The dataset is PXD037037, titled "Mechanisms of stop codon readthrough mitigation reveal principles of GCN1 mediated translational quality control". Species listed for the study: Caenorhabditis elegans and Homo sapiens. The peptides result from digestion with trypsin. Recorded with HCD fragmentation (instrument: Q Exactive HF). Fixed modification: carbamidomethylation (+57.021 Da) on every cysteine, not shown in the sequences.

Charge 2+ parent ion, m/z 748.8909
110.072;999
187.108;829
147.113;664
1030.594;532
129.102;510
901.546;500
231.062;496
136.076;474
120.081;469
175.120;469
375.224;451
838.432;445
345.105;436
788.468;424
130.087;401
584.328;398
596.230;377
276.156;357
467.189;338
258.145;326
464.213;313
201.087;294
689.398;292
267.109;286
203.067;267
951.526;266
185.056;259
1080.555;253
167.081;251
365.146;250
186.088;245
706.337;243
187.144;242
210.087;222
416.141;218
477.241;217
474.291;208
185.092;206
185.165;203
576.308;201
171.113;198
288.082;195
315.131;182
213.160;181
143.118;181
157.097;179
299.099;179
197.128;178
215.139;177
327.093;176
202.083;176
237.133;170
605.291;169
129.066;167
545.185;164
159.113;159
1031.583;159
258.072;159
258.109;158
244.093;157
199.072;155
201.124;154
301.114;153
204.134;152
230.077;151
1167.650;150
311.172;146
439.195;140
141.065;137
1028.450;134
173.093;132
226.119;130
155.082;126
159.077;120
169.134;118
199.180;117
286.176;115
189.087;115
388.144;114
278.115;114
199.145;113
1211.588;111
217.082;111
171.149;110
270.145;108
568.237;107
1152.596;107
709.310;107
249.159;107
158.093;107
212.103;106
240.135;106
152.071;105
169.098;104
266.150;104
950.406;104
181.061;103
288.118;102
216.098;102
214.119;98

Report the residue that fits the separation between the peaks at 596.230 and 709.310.
Gap of 113.080 observed, consistent with residue mass 113.084 for leucine or isoleucine (L/I).

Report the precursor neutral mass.
1495.767 Da. Working: subtract the proton mass 1.00728 from the m/z, then multiply by 2.

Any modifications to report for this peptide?
Negative.

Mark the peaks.
  175.120 y1
  477.241 y5
  576.308 y6
  689.398 y7
  788.468 y8
  901.546 y9
  1030.594 y10
  1167.650 y11
  584.328 y11++
  231.062 b2
  467.189 b4
  596.230 b5
  709.310 b6
  158.093 y1-NH3
  203.067 a2
  439.195 a4
  568.237 a5
  202.083 int GGS
  214.119 int VGG
  110.072 immonium H

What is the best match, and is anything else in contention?
1. DDVHEIVLVGGSTR (prob. 99%)
Probably co-isolated: DDGGAEISNYVVEK (2+), giving y1 147.113, y2 276.156, b3 288.082, b4 345.105, y3 375.224, b5 416.141, y4 474.291, b6 545.185, y7 838.432, y9 1080.555